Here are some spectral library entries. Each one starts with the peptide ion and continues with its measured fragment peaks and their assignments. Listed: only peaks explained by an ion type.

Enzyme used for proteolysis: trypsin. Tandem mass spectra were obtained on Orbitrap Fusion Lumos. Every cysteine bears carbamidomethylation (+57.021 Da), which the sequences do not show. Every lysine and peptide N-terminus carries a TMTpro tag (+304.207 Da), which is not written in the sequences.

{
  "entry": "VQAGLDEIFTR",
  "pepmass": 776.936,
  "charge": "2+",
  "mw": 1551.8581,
  "masses": [175.118, 200.102, 245.077, 249.124, 259.139, 276.167, 305.213, 357.175, 358.160, 376.287, 404.282, 406.207, 423.233, 532.340, 536.318, 575.378, 603.376, 647.349, 660.398, 665.360, 763.360, 767.930, 768.421, 773.481, 780.385, 871.482, 888.509, 950.491, 989.558, 1017.552, 1021.527, 1130.634, 1131.582, 1132.562, 1149.585, 1277.699],
  "heights": [16.8, 2.7, 4.8, 3.7, 6.1, 2.9, 16.3, 2.9, 3.1, 22.7, 42.8, 10.0, 8.2, 21.8, 31.5, 2.7, 7.7, 4.9, 16.0, 100.0, 5.1, 3.7, 11.2, 12.1, 11.2, 2.7, 27.4, 16.5, 6.3, 36.1, 20.9, 9.1, 5.7, 13.4, 35.4, 4.3],
  "label": ["y1", "int. QA", "int. DE", "int. FT", "y2-NH3", "y2", "tag ion", "int. AGLD", "int. LDE", "a1", "b1", "y3-NH3", "y3", "b2", "y4", "a3", "b3", "y5-H2O", "b4", "y5", "y6-NH3", "parent-H2O++", "parent-NH3++", "b5", "y6", "b6-NH3", "b6", "y8", "a7", "b7", "y9", "b8", "y10-H2O", "y10-NH3", "y10", "b9"]
}
Reliability: confident, 99%

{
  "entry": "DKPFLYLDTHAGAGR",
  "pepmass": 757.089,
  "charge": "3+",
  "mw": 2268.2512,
  "masses": [305.213, 360.199, 420.241, 426.775, 431.235, 548.837, 568.296, 605.378, 669.342, 686.908, 751.418, 784.363, 800.965, 851.479, 897.454, 925.514, 926.018, 1060.516, 1173.596, 1320.656, 1417.724, 1418.729],
  "heights": [20.8, 10.1, 46.5, 19.6, 14.8, 27.4, 19.3, 28.9, 100.0, 22.0, 15.2, 19.6, 20.0, 9.5, 20.0, 21.6, 39.9, 27.6, 11.8, 7.8, 36.1, 42.2],
  "label": ["tag ion", "y4", "b1", "b2++", "y5", "b4++", "y6", "b5++", "y7", "b6++", "parent-NH3+++", "y8", "b8++", "b9++", "y9", "y14++", "y14++ M+1", "y10", "y11", "y12", "y13", "y13 M+1"]
}
Reliability: confident, 99%

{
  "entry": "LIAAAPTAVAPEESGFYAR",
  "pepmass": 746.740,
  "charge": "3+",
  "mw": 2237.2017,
  "masses": [171.112, 175.119, 181.097, 199.107, 227.102, 242.150, 246.156, 252.134, 270.144, 305.213, 356.144, 369.213, 390.303, 409.219, 418.297, 503.386, 519.237, 528.242, 531.381, 556.288, 602.418, 613.305, 645.461, 647.264, 673.455, 700.340, 716.494, 744.492, 829.381, 924.582, 940.419, 942.592, 958.424, 995.616, 1013.631, 1037.466, 1038.455, 1055.476, 1112.697, 1126.513, 1183.739, 1225.583, 1296.621, 1494.718, 1495.718],
  "heights": [3.7, 4.3, 19.1, 10.1, 4.6, 1.6, 1.2, 19.6, 9.0, 2.5, 5.1, 3.7, 2.5, 2.4, 14.1, 1.4, 1.2, 10.2, 13.0, 1.4, 25.5, 3.8, 2.0, 1.2, 56.5, 13.5, 3.1, 100.0, 14.8, 2.4, 1.9, 2.3, 9.7, 1.3, 5.5, 2.1, 3.2, 72.6, 1.5, 23.8, 1.7, 8.6, 3.2, 2.0, 2.2],
  "label": ["int. AV", "y1", "int. PT-H2O", "int. PT", "int. PE", "int. AVA", "y2", "int. APT-H2O", "int. APT", "tag ion", "int. PEE", "int. PTAV", "a1", "y3", "b1", "a2", "y9-H2O++", "y9++", "b2", "y4", "b3", "y5", "a4", "int. PEESGF", "b4", "y6", "a5", "b5", "y7", "b7-H2O", "y8-H2O", "b7", "y8", "b8-H2O", "b8", "y9-H2O", "y9-NH3", "y9", "b9", "y10", "b10", "y11", "y12", "y14", "y14 M+1"]
}
Reliability: confident, 99%